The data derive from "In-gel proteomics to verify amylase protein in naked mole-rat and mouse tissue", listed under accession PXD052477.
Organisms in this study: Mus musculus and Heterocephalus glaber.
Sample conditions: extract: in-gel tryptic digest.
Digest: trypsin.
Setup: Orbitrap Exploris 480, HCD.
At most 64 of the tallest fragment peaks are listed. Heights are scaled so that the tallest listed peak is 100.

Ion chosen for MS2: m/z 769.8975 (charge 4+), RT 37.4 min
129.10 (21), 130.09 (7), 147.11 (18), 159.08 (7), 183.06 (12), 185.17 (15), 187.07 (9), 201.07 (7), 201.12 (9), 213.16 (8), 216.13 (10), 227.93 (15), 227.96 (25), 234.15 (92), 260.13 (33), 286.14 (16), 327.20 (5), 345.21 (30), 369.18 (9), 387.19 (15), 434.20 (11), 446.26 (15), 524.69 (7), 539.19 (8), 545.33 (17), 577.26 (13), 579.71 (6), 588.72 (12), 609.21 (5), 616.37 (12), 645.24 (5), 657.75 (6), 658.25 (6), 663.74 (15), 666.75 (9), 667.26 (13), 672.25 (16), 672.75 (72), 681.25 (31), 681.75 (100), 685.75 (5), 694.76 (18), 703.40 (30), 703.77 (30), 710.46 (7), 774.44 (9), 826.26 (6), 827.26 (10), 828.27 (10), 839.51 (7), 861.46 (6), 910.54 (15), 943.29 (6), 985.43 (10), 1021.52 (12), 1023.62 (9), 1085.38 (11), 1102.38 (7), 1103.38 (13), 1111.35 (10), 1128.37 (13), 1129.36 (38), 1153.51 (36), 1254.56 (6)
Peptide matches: {"VLQQKLEAIEDDSVKETDSSSASAVTPTK": "99%"}
PTMs: none; Calculated mass: 3075.5459 Da; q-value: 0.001; Order not fixed by the main ion series: V1-L2, Q3-L6, E10-D18, P27-T28
Peak annotations: 147.11: y1, 345.21: y3, 446.26: y4, 545.33: y5, 616.37: y6, 703.40: y7, 774.44: y8, 861.46: y9, 213.16: b2, 710.46: b6, 839.51: b7, 910.54: b8, 1023.62: b9, 1021.52: b18²⁺, 129.10: y1-H2O, 130.09: y1-NH3, 327.20: y3-H2O, 185.17: a2